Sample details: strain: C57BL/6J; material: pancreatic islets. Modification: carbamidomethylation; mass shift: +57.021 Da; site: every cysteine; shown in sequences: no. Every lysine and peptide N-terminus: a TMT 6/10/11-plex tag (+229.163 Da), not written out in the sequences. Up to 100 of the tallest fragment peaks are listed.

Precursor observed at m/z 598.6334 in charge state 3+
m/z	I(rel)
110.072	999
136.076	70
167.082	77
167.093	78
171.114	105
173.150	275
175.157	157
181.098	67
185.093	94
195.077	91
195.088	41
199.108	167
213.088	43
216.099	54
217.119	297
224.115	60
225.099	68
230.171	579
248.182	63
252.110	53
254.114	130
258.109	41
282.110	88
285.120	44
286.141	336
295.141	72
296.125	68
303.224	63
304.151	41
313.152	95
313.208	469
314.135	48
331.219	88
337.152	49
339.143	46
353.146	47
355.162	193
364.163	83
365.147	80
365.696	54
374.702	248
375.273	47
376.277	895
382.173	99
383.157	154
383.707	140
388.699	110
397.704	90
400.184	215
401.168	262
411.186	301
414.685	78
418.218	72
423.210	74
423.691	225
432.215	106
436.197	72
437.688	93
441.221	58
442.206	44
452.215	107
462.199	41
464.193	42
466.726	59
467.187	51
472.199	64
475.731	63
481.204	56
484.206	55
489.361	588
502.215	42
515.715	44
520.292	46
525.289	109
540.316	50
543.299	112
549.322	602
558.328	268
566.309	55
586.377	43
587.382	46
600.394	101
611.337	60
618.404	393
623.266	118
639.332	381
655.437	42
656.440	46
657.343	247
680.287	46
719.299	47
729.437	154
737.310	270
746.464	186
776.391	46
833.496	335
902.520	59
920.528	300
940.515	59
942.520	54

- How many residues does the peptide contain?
  12 residues long.

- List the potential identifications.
  T[Phospho]PDGGHSSQEIK
Match confidence: firm, 99%

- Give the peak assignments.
  110.072 [immonium H] | 376.277 [y1] | 489.361 [y2] | 230.171 [tag ion] | 618.404 [y3] | 639.332 [b5-98] | 833.496 [y5] | 411.186 [b1] | 920.528 [y6] | 737.310 [b5] | 746.464 [y4] | 729.437 [y4-17] | 623.266 [b3] | 388.699 [b6-98^2] | 525.289 [b3-98] | 432.215 [b7-98^2] | 600.394 [y3-18] | 185.093 [int. PD-28] | 437.688 [b6^2] | 167.093 [int. GH-28] | 225.099 [int. HS] | 472.199 [b7-18^2] | 475.731 [b8-98^2] | 902.520 [y6-18] | 481.204 [b7^2] | 216.099 [int. SQ] | 252.110 [int. GGH] | 719.299 [b5-18] | 520.292 [y7-18^2] | 776.391 [b6-98] | 339.143 [int. GGHS] | 680.287 [b4] | 515.715 [b8-18^2] | 213.088 [int. PD] | 464.193 [int. PDGGH] | 258.109 [int. QE] | 195.088 [int. GH]

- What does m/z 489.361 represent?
  The ion observed at m/z 489.361 is y2. It represents the last 2 residues (IK), charge 1+.